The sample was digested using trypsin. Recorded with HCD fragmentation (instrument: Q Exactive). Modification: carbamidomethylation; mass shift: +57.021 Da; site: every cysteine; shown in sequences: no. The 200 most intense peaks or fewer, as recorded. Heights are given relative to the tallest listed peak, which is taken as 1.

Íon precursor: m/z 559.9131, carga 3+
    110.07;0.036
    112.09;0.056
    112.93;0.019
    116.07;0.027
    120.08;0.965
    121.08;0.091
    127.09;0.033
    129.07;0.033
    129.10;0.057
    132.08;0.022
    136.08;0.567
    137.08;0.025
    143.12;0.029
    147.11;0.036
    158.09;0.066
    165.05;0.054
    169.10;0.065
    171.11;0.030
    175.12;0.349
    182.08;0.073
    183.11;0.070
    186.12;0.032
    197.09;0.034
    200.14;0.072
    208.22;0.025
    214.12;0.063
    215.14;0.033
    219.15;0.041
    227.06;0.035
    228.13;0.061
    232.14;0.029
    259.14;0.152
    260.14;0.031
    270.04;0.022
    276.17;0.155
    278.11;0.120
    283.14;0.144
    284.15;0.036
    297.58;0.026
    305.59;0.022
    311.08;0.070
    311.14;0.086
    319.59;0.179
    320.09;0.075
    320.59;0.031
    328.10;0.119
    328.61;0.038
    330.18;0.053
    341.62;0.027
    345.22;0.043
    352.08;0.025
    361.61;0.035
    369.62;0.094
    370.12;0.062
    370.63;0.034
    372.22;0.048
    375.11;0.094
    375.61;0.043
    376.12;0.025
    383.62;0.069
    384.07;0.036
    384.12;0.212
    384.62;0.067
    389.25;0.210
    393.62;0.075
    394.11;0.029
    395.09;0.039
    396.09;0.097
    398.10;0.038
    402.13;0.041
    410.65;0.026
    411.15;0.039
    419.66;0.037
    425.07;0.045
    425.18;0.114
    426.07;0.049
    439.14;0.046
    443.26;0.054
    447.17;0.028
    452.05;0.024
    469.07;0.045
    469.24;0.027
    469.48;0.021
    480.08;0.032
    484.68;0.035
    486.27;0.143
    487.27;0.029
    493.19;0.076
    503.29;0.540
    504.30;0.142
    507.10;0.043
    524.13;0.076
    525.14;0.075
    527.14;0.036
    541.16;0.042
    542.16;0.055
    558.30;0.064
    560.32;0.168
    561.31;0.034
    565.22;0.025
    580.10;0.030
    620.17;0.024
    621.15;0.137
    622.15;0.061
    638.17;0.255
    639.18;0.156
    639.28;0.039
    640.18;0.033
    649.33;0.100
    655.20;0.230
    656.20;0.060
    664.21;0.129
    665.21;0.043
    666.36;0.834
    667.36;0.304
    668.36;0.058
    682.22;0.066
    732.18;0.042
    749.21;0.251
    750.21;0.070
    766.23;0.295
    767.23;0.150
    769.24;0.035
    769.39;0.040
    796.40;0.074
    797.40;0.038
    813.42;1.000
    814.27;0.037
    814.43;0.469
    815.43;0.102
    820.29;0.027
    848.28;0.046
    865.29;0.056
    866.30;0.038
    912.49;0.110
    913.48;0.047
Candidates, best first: {"VNQENQVFYNLTR with an iron(III) ion in place of three protons (+52.911 Da); the site is not settled": "90%"}
Peak assignments: 112.09 immonium R-NH3, 120.08 immonium F, 121.08 immonium F M+1, 136.08 immonium Y, 137.08 immonium Y M+1, 158.09 y1-NH3+, 175.12 y1+, 186.12 a2+, 197.09 b2-NH3+, 200.14 internal QV-CO, 214.12 b2+, 215.14 internal LT, 228.13 internal QV, 259.14 y2-NH3+, 260.14 y2-NH3+ M+1, 276.17 y2+, 278.11 internal YN, 283.14 internal FY-CO, 284.15 internal FY-CO M+1, 311.14 internal FY, 372.22 y3-NH3+, 389.25 y3+, 425.07 internal NQE(+52.91), 425.18 internal FYN, 486.27 y4-NH3+, 487.27 y4-NH3+ M+1, 503.29 y4+, 504.30 y4+ M+1, 507.10 b4-NH3+, 524.13 b4+, 621.15 b5-NH3+, 622.15 b5-NH3+ M+1, 638.17 b5+, 639.18 b5+ M+1, 640.18 b5+ M+2, 649.33 y5-NH3+, 666.36 y5+, 667.36 y5+ M+1, 668.36 y5+ M+2, 749.21 b6-NH3+, 750.21 b6-NH3+ M+1, 766.23 b6+, 767.23 b6+ M+1, 796.40 y6-NH3+, 797.40 y6-NH3+ M+1, 813.42 y6+, 814.43 y6+ M+1, 815.43 y6+ M+2, 848.28 b7-NH3+, 865.29 b7+, 866.30 b7+ M+1, 912.49 y7+